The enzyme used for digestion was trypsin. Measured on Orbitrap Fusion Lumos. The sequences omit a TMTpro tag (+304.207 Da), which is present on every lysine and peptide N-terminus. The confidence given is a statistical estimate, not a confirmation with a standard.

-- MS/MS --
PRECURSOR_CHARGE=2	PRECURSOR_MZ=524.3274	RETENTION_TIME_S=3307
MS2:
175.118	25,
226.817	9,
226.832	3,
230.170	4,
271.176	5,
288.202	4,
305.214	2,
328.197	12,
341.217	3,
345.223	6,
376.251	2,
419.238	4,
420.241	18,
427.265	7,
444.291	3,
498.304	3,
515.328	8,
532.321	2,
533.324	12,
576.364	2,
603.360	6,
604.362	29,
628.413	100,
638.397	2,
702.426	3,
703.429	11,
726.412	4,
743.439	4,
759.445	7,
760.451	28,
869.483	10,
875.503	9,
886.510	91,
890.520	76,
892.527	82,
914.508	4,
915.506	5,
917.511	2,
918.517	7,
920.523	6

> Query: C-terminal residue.
R = arginine.

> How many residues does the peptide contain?
Number of residues: 7.

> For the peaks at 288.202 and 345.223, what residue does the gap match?
The peaks are 57.021 apart, matching glycine (G) with residue mass 57.021.

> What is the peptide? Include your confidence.
DIAVGIR - very high, 99%

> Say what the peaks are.
y1: 175.118
y2-NH3: 271.176
y2: 288.202
cleaved tag: 305.214
y3-NH3: 328.197
IAVG internal: 341.217
y3: 345.223
b1: 420.241
y4-NH3: 427.265
y4: 444.291
y5-NH3: 498.304
y5: 515.328
b2: 533.324
a3: 576.364
b3: 604.362
y6: 628.413
b4: 703.429
b5: 760.451